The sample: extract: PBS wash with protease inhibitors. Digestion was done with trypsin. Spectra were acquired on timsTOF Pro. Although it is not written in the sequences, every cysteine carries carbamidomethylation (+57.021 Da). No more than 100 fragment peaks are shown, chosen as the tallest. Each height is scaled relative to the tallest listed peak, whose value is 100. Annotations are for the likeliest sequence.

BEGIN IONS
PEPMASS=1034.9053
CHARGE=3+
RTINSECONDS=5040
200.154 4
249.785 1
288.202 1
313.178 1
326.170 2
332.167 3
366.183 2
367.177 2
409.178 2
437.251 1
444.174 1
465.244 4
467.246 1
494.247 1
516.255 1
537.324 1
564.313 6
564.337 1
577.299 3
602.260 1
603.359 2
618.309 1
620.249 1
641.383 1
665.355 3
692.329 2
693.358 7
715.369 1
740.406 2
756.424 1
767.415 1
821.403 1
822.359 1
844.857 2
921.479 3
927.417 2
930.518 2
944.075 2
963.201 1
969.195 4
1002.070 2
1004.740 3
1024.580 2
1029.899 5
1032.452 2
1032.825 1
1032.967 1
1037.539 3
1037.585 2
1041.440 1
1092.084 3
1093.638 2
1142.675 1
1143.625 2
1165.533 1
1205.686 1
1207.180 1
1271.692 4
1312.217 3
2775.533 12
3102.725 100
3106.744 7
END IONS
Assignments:
- 288.202: y2 +LR
- 1205.686: y21^2+
- 2775.533: y24 +HVE
- 465.244: b4
- 564.313: b5 +V
- 693.358: b6 +E
- 821.403: b7 +Q
- 665.355: b12-NH3^2+
- 437.251: a4
- 3102.725: precursor
Best match: VVEHVEQVLAIELLAACQGIEFLRPLR
Probability: 60%